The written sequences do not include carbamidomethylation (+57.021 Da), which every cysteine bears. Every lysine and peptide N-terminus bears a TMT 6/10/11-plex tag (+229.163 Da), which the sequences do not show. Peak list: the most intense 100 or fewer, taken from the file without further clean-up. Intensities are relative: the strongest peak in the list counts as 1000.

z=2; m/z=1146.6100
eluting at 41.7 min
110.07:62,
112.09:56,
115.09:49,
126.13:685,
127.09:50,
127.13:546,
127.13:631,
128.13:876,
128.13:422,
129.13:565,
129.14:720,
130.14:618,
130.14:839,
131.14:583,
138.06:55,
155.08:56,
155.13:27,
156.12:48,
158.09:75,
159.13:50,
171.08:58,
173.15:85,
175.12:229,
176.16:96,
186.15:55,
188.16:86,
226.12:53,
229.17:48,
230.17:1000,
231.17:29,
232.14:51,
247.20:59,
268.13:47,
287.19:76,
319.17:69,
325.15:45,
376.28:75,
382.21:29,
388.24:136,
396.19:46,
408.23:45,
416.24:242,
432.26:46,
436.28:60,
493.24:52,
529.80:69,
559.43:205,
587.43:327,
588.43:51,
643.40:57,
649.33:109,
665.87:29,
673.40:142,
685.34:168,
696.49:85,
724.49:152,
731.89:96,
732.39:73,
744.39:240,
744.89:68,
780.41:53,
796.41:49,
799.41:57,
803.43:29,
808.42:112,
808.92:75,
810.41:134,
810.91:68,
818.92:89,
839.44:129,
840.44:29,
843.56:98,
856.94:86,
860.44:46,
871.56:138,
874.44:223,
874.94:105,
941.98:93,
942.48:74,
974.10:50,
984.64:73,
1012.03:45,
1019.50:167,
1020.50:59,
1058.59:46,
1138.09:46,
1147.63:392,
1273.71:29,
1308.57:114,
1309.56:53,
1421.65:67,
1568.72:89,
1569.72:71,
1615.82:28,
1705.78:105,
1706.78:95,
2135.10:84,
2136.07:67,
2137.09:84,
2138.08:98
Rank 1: KHFICEGCEQLLSGR
Conf.: very strong, 99%
Chemical formula: C93[13C]8H164N26[15N]2O28S2
Precursor error: +5.8 ppm
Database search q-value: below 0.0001
Neutral mass: 2291.205 Da
Residues the ladder does not order: C5-E6, C8-E9
Peak identities:
mz,ion
110.07,imm H
112.09,imm R-NH3
126.13,tag reporter
127.13,tag reporter
127.13,tag reporter
128.13,tag reporter
128.13,tag reporter
129.13,tag reporter
129.14,tag reporter
130.14,tag reporter
130.14,tag reporter
131.14,tag reporter
158.09,y1-NH3
175.12,y1
230.17,intact tag
231.17,intact tag isotope
232.14,y2
319.17,y3
432.26,y4
559.43,a1
587.43,b1
588.43,b1 isotope
665.87,b7^2
673.40,y6
696.49,a2
724.49,b2
810.41,b9^2
810.91,b9^2 isotope
843.56,a3
871.56,b3
874.44,b10^2
874.94,b10^2 isotope
984.64,b4
1019.50,y9
1020.50,y9 isotope
1138.09,p-NH3^2
1273.71,b6
1308.57,y11
1309.56,y11 isotope
1421.65,y12
1568.72,y13
1569.72,y13 isotope
1705.78,y14
1706.78,y14 isotope

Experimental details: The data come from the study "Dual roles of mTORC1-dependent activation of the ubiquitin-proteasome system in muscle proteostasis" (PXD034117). Sampled organism(s): Mus musculus. Proteomics of mouse muscle with chronic mTORC1 stimulation through muscle-specific Tsc1 deletion, with or without PKB/Akt stimulation, compared with controls. The study tests how mTORC1 drives ubiquitin-proteasome system stimulation and muscle atrophy. Conditions of this sample: material: skeletal muscle. Proteins were digested with trypsin. Instrument: Q Exactive HF.